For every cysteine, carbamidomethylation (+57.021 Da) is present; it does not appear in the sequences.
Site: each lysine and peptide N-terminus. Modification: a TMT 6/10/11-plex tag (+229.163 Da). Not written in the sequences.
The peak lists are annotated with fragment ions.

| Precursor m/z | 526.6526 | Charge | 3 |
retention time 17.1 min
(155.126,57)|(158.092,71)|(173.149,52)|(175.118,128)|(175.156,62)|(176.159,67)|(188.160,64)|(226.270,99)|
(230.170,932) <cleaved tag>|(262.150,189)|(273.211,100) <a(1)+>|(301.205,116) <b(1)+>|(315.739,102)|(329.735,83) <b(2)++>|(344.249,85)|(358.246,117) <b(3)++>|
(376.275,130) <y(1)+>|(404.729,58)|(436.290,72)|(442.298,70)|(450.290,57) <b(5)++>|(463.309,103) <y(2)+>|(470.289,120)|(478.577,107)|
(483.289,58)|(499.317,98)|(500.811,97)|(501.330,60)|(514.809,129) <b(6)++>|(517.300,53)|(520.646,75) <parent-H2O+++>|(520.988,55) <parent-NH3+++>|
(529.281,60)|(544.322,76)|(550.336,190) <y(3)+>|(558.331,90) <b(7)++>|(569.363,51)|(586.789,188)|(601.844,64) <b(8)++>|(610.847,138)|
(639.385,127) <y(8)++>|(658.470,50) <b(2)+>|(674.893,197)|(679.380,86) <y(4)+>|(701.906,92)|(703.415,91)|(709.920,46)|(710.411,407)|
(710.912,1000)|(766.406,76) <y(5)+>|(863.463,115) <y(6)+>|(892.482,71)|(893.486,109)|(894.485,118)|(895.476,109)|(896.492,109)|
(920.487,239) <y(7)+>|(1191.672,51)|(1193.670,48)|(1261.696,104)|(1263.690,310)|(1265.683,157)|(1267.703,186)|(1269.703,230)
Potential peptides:
* AKGPSESSK | very strong, 99%
Modified residues: only the fixed ones; Elemental formula: C60[13C]12H123N14[15N]3O21; Cleavages seen: 8 of 8; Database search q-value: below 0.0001; Organism: Homo sapiens; Order not fixed by the main ion series: none

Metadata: The sample was taken from Homo sapiens. Proteins were subjected to digestion with trypsin. Acquisition details: instrument Orbitrap Fusion, fragmentation HCD.